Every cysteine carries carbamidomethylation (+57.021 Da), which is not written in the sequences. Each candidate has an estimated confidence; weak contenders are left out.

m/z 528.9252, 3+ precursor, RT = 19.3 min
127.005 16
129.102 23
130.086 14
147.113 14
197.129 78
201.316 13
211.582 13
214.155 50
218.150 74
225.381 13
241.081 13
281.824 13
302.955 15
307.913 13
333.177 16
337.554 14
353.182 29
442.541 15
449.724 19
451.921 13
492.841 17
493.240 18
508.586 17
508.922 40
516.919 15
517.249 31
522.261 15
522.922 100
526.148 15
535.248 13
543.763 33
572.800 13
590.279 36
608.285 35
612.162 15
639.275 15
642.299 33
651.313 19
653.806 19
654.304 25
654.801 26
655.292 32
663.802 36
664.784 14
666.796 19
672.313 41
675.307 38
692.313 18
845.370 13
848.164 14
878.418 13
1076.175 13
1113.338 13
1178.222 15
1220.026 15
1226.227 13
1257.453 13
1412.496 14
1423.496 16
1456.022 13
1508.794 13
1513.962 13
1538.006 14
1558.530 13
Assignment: QIQETSHK[Carbamyl]AADDAK - 0.90
Molecular formula: C64H105N21O26
Error: -0.1 ppm
Share of listed intensity explained: 41%
Source protein: Conserved domain protein (cbdbA1024, A0A916KMN4)
Position in protein: 273-286
Taxon: Dehalococcoides mccartyi
Precursor neutral mass: 1583.754 Da
Stretches of unproven order: Q1-I2, H7-K8, A9-D11
Ion assignments: 129.10 y1-H2O, 130.09 y1-NH3, 147.11 y1, 214.16 a2, 218.15 y2, 333.18 y3, 353.18 b3-NH3, 449.72 y8^2, 493.24 y9^2, 522.92 prec-H2O^3, 535.25 y10-NH3^2, 543.76 y10^2, 590.28 y6, 608.29 y11^2, 663.80 y12-NH3^2, 672.31 y12^2, 675.31 b12-H2O^2

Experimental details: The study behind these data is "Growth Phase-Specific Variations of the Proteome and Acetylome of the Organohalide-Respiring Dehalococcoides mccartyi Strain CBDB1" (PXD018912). The sample derives from Dehalococcoides mccartyi CBDB1. Conditions of this sample: strain: CBDB1; material: cells; medium: carbonate-buffered synthetic medium with acetate, hydrogen and 1,2,3-trichlorobenzene. Proteins were proteolysed with trypsin.